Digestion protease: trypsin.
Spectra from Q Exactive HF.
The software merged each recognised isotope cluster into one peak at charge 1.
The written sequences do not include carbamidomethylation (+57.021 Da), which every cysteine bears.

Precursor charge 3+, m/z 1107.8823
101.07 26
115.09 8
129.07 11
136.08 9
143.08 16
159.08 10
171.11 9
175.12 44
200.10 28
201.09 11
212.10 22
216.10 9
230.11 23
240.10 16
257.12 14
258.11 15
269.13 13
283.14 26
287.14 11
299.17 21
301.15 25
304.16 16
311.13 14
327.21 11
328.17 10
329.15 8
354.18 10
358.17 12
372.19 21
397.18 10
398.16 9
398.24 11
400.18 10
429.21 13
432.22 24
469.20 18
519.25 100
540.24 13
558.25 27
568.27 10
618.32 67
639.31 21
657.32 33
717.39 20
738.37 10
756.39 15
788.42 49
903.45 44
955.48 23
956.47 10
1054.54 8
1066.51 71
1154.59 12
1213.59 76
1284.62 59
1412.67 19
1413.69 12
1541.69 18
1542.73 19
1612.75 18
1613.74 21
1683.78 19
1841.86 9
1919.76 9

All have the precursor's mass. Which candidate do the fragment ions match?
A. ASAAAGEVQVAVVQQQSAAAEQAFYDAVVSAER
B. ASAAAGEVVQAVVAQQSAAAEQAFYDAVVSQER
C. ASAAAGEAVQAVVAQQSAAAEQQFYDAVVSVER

Option B.

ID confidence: confident, 99%
Peaks accounted for: 101.07 (imm Q); 115.09 (internal AA-CO); 129.07 (internal AG); 136.08 (imm Y); 143.08 (internal AA); 159.08 (b2); 171.11 (internal AV); 175.12 (y1); 200.10 (internal QA); 201.09 (internal AE); 212.10 (b3-H2O); 216.10 (internal QS); 230.11 (b3); 240.10 (internal EQ-H2O); 257.12 (internal QQ); 258.11 (internal EQ); 283.14 (b4-H2O); 287.14 (y2-NH3); 299.17 (internal VQA); 301.15 (b4); 304.16 (y2); 311.13 (internal AEQ-H2O); 327.21 (internal VVQ); 329.15 (internal AEQ); 354.18 (b5-H2O); 358.17 (internal QSAA); 372.19 (b5); 398.24 (internal VVQA); 400.18 (internal AAEQ); 429.21 (b6); 432.22 (y3); 519.25 (y4); 540.24 (b7-H2O); 558.25 (b7); 618.32 (y5); 639.31 (b8-H2O); 657.32 (b8); 717.39 (y6); 738.37 (b9-H2O); 756.39 (b9); 788.42 (y7); 903.45 (y8); 955.48 (b11); 1054.54 (b12); 1066.51 (y9); 1213.59 (y10); 1284.62 (y11); 1412.67 (y12); 1612.75 (y14); 1613.74 (y14 isotope); 1683.78 (y15); 1841.86 (y17)